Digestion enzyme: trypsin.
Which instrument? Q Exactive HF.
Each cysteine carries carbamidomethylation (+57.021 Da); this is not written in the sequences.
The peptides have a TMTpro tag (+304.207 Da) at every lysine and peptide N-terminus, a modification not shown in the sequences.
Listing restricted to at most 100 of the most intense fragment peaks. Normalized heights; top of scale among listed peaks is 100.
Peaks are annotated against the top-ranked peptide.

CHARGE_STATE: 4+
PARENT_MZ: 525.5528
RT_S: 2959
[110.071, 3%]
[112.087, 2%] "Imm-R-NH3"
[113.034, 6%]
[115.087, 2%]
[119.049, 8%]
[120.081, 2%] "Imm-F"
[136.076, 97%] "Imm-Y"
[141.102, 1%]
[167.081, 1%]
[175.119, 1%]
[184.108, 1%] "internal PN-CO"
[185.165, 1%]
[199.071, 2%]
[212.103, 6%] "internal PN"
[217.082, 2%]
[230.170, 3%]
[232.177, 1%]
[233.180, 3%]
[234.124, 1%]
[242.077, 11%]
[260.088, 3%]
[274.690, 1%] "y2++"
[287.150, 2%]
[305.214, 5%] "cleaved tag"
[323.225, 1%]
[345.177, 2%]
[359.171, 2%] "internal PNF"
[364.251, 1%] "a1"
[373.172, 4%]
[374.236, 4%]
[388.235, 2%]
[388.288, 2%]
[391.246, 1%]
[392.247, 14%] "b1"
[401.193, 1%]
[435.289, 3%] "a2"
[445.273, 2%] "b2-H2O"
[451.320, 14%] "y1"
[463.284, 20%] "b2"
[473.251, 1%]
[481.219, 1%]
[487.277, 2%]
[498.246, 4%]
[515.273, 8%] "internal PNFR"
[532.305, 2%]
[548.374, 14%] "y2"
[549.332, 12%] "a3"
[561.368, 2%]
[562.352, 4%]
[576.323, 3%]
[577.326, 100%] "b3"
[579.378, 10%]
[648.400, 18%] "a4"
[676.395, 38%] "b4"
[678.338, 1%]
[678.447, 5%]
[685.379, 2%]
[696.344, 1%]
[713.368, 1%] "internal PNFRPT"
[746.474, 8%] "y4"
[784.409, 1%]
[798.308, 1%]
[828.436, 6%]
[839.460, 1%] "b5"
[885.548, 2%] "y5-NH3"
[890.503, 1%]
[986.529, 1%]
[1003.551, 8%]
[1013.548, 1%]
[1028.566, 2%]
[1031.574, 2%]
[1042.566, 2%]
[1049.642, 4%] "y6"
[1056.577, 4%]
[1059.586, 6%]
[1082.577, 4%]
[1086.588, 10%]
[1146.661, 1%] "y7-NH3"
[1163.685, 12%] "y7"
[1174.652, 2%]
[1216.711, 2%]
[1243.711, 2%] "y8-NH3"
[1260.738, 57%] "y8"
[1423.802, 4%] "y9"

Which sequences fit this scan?
#1 SANVYPNFRPTPK: near certain

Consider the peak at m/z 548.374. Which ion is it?
m/z 548.374 represents y2, namely the last 2 residues (PK), charge 1+.